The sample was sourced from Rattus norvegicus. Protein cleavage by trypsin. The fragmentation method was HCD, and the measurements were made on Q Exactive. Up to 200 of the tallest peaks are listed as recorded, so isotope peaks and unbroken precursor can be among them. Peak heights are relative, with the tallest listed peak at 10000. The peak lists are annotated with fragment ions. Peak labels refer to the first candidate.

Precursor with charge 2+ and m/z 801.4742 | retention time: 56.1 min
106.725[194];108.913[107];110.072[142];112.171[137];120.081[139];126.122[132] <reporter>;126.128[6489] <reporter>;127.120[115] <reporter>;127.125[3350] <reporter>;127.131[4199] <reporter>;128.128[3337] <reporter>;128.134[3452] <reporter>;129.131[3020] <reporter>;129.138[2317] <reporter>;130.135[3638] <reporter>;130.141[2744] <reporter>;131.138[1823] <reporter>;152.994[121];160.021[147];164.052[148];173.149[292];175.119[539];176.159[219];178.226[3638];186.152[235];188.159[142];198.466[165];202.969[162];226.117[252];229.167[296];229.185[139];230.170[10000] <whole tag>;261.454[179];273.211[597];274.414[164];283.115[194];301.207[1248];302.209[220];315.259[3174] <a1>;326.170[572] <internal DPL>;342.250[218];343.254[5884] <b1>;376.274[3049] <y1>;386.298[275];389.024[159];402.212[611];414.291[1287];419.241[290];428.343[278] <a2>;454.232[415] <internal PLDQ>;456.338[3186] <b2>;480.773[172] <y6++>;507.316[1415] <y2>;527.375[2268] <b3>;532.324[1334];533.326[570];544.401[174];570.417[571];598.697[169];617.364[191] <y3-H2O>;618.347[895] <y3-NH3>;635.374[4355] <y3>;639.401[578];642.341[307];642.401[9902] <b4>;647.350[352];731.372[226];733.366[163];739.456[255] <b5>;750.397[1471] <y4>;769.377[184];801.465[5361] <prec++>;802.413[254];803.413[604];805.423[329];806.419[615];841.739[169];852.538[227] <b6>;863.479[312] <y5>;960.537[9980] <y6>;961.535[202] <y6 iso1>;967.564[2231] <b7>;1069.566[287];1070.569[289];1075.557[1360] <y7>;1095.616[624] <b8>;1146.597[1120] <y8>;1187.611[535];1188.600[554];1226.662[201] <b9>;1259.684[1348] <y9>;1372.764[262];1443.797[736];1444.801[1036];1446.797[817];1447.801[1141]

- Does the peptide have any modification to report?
  Yes. The peptide carries the following: a TMT 6/10/11-plex tag on the N-terminus and a TMT 6/10/11-plex tag on K10.

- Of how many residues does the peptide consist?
  It has 10 residues.

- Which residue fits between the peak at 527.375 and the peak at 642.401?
  Observed 115.026, residue mass 115.027, matched to aspartate (D).

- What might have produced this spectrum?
  (tmt)-ILADPLDQMK(tmt), 0.99
Probable second peptide in the scan: (tmt)-ALPQLSDDIPFR (2+), giving y1 = 175.119; b2 = 414.291; y3 = 419.241; y4 = 532.324; b4 = 639.401; y5 = 647.350; b8 = 1069.566; y10 = 1187.611